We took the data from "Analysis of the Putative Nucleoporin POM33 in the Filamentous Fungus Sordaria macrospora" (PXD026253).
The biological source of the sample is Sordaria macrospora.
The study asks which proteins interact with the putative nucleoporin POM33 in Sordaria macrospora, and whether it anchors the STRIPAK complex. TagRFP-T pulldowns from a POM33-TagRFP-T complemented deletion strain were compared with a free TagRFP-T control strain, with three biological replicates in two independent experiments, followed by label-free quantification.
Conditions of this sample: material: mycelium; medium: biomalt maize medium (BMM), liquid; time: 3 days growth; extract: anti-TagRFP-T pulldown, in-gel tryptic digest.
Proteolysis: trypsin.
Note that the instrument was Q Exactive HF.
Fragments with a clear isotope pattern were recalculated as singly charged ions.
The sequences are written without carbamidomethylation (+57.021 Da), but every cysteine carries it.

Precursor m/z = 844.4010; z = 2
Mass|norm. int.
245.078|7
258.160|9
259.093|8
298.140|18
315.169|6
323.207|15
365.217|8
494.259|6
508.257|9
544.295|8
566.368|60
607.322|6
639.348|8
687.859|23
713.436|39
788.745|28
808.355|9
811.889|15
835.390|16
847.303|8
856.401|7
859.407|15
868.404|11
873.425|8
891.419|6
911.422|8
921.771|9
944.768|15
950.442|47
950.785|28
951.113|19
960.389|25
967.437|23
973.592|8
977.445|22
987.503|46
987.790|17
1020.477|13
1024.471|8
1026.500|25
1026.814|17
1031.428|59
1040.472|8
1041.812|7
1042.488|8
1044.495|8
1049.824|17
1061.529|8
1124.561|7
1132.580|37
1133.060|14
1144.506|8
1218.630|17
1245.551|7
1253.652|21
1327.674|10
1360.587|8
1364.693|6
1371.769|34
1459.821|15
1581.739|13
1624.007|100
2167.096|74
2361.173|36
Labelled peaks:
y(6)	847.303
y(7) +L	960.389
y(8) +A	1031.428
y(9) +I	1144.506
y(10) +T	1245.551
y(11) +D	1360.587
b(5)	544.295
prec-18^2	835.390
Top hit: LTLDTIALCSM[Oxidation]DYR (very likely)
Modifications: oxidation on M11 | Chemical formula: C71H118N18O25S2 | Calculated monoisotopic mass: 1686.7957 Da | Precursor mass error: -4.9 ppm | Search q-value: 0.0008 | Organism: Sordaria macrospora | Observed mass: 1686.787 Da | Residues whose order the peaks leave open: L1-L3, C9-R14